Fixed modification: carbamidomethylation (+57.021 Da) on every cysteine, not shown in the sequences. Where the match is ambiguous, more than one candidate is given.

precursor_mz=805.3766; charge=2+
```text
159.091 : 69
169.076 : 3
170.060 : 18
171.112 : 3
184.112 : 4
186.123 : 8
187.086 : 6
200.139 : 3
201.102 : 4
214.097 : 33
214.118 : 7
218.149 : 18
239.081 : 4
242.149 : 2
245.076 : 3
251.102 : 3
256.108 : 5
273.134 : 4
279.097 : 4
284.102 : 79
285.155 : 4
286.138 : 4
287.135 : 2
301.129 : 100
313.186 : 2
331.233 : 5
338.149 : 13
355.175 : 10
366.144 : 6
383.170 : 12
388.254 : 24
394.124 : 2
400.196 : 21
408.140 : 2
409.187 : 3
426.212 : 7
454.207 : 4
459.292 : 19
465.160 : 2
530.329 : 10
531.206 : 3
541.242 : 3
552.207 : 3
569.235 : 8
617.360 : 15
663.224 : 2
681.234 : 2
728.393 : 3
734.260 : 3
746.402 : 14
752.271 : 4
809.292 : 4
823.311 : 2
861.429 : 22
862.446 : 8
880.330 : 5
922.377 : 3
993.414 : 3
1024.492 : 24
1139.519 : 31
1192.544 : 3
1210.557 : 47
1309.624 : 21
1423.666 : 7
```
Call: WNVADYDESAAGIAK (almost certain, 99%)
Mods: none
Protein: Acetoacetyl-CoA reductase (phbB, Q5LXA9)
Residues: 54-68
Protein's organism: Ruegeria pomeroyi
Order not shown by the fragments: A14-K15
Peak labels: 218.149 [y2], 331.233 [y3], 388.254 [y4], 459.292 [y5], 530.329 [y6], 617.360 [y7], 746.402 [y8], 861.429 [y9], 1024.492 [y10], 1139.519 [y11], 1210.557 [y12], 1309.624 [y13], 1423.666 [y14], 301.129 [b2], 400.196 [b3], 200.139 [y2-H2O], 728.393 [y8-H2O], 1192.544 [y12-H2O], 284.102 [b2-NH3], 383.170 [b3-NH3], 454.207 [b4-NH3], 569.235 [b5-NH3], 273.134 [a2], 171.112 [int(VA)], 186.123 [int(NV-CO)], 214.118 [int(NV)], 242.149 [int(AGI)], 245.076 [int(DE)], 251.102 [int(DY-CO)], 279.097 [int(DY)], 285.155 [int(NVA)], 286.138 [int(VAD)], 287.135 [int(SAAG)], 313.186 [int(AAGI)], 394.124 [int(DYD)], 408.140 [int(YDE)], 465.160 [int(ADYD)], 159.091 [immonium W]

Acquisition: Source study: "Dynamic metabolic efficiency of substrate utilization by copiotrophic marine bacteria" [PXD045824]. The study covers Alteromonas macleodii and Ruegeria pomeroyi DSS-3. The sample: strain: DSS-3; material: cells; medium: acetate. The peptides result from digestion with trypsin. MS/MS acquired on Orbitrap Fusion.